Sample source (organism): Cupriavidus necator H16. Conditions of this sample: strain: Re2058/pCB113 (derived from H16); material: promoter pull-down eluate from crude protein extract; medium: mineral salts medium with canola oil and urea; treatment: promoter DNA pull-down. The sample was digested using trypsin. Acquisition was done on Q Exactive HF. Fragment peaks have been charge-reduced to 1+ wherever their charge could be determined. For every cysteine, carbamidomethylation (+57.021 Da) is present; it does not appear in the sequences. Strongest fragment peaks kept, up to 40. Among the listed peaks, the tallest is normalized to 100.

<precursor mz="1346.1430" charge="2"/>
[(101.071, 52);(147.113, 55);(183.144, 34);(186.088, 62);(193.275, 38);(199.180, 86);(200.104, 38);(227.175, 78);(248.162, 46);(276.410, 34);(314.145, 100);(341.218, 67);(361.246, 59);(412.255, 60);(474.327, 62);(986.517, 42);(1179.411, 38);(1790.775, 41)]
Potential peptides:
1) LINAQFSQSQESAADDYSFDLLTK (0.90)
Formula: C118H179N29O43
Calculated mass: 2690.2712 Da
Share of listed intensity explained: 81%
Bonds covered: 8 of 23
Annotation: 314.145 -> NAQ internal | 199.180 -> a2 | 227.175 -> b2 | 341.218 -> b3 | 186.088 -> NA internal | 474.327 -> y4 | 412.255 -> b4 | 361.246 -> y3 | 147.113 -> y1 | 101.071 -> imm. Q | 248.162 -> y2 | 986.517 -> y8 | 200.104 -> AQ internal